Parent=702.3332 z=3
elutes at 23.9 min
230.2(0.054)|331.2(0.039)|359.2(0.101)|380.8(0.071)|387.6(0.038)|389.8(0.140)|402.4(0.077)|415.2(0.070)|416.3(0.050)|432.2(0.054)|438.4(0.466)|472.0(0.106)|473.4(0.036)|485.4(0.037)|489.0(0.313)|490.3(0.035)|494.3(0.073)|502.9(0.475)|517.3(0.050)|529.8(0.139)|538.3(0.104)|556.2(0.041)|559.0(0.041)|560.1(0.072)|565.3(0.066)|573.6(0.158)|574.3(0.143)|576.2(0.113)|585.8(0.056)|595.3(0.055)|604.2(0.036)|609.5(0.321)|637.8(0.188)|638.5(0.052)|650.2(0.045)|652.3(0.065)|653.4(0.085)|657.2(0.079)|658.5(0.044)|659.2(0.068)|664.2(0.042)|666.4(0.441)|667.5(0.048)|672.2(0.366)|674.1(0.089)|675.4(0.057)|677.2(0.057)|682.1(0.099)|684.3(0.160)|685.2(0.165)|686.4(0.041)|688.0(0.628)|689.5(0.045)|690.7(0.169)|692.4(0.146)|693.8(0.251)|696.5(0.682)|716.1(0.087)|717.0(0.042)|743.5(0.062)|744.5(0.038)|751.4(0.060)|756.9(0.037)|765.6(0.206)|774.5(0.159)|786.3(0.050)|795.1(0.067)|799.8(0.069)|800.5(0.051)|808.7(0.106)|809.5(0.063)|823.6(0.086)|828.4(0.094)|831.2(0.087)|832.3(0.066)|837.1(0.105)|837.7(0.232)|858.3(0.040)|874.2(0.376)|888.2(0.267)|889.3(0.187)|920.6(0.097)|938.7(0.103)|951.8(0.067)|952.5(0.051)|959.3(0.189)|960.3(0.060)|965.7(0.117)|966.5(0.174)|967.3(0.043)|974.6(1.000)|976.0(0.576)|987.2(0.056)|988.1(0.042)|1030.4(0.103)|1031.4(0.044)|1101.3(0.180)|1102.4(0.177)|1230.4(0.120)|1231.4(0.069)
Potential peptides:
* (tmt)-ETGSRDEAAAGGPTSGPC(cam)R [secure, 99%]
Molecular formula: C80[13C]4H138N27[15N]O33S | Share of listed intensity explained: 46% | Cleavages seen: 16 of 18 | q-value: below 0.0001 | Neutral mass: 2103.978 Da
Marked peaks: 359.2 = b1, 438.4 = b6²⁺, 472.0 = y4-NH3, 489.0 = y4, 502.9 = b7²⁺, 517.3 = b3, 538.3 = b8²⁺, 573.6 = b9²⁺, 576.2 = y5 or a4, 604.2 = b4, 609.5 = b10²⁺, 637.8 = b11²⁺, 659.2 = y6-H2O, 666.4 = b12²⁺, 677.2 = y6, 696.5 = prec-H2O³⁺, 751.4 = y15²⁺, 765.6 = b14²⁺, 808.7 = b15²⁺, 823.6 = y17²⁺, 828.4 = b16-H2O²⁺, 831.2 = y8, 837.7 = b16²⁺, 858.3 = b6-NH3, 874.2 = y18²⁺, 888.2 = y9, 889.3 = y9 iso1, 959.3 = y10, 960.3 = y10 iso1, 965.7 = b18²⁺, 1030.4 = y11, 1031.4 = y11 iso1, 1101.3 = y12, 1230.4 = y13, 1231.4 = y13 iso1

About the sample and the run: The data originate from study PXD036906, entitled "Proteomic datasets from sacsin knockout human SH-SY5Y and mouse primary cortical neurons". Organism(s): Mus musculus. Digestion: trypsin. Fragmentation type: CID. The fragment scans are low resolution (about ±0.5 m/z).